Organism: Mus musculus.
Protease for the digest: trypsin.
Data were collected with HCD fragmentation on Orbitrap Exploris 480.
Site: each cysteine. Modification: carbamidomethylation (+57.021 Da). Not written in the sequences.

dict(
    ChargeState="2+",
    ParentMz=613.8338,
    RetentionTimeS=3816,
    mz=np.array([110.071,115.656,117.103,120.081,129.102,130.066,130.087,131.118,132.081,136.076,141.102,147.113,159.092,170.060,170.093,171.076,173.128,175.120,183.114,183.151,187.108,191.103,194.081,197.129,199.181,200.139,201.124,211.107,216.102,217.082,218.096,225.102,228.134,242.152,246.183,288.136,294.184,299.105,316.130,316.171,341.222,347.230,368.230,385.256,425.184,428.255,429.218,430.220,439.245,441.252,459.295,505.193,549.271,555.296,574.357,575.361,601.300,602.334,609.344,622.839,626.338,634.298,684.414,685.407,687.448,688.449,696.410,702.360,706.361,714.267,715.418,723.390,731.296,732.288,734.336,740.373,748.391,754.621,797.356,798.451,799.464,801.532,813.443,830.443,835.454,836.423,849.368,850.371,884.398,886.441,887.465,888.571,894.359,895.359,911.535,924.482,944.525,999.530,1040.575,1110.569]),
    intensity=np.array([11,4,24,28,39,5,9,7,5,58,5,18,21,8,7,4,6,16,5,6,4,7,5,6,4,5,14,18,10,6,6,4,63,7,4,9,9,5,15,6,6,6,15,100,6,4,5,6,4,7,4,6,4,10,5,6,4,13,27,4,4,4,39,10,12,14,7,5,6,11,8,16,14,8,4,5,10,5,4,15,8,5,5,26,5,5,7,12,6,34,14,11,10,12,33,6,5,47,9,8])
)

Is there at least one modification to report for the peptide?
Modifications to report: none.

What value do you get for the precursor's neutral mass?
It comes to 1225.653 Da, via (m/z − 1.00728) × 2.

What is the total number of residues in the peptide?
It contains 10 residues.

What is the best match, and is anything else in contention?
VQIYNPAFFK (0.99)

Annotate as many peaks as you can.
- immonium F, 120.081
- y1-H2O, 129.102
- y1-NH3, 130.087
- immonium Y, 136.076
- y1, 147.113
- a2, 200.139
- b2-NH3, 211.107
- b2, 228.134
- y2, 294.184
- b3, 341.222
- y3, 441.252
- b5-NH3, 601.300
- y5, 609.344
- y6-NH3, 706.361
- y6, 723.390
- y7, 886.441
- y8, 999.530
- y9-NH3, 1110.569
Probable second peptide in the scan: WELNPEIVAR/2 at m/z 613.83, with y1 175.120, b2 316.130, b3 429.218, y7 798.451, y8 911.535, y9 1040.575